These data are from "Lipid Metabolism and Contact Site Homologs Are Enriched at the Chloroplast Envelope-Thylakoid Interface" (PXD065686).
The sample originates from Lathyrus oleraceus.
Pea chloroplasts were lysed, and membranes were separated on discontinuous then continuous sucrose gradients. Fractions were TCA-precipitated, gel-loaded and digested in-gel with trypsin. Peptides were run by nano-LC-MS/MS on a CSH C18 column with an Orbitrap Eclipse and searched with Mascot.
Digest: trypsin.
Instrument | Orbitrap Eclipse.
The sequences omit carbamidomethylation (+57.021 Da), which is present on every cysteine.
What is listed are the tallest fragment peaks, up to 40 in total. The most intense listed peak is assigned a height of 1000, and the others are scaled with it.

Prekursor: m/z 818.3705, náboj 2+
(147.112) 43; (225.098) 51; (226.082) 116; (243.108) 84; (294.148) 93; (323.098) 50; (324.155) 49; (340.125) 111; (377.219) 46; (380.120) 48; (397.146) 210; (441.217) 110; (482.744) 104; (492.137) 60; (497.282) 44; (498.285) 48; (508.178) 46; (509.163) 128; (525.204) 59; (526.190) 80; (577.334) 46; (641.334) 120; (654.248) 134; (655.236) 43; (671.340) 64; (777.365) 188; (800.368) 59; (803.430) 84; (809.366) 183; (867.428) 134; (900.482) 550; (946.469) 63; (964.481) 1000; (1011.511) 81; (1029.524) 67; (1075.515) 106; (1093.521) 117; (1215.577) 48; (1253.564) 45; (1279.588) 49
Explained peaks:
y1+	147.112
y2+	294.148
y3+	441.217
y5+	641.334
y7+	867.428
y8+	964.481
y8++	482.744
y9+	1093.521
y11+	1279.588
b2+	243.108
y3-CH4SO+	377.219
y5-CH4SO+	577.334
y7-CH4SO+	803.430
y8-CH4SO+	900.482
y8-H2O+	946.469
y9-CH4SO+	1029.524
y9-H2O+	1075.515
b2-H2O+	225.098
b2-NH3+	226.082
b3-NH3+	340.125
b4-NH3+	397.146
b5-H2O+	525.204
b5-NH3+	526.190
b6-H2O+	654.248
b6-NH3+	655.236
precursor-H2O++	809.366
internal EPP	324.155
internal PPESLF	671.340
Best match: QNNGEEPPESLFM[+15.9949]K
Confidence: confident, 99%
Could also be: n/a
Modifications: oxidation on M13
Formula: C69H106N18O26S
Monoisotopic mass: 1634.7246 Da
Precursor mass error: +1.1 ppm
Explained intensity: 82%
Cleavages seen: 9 of 13
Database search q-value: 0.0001
Observed mass: 1634.726 Da
Order not fixed by the main ion series: Q1-N2, G4-E5, P8-E9, S10-L11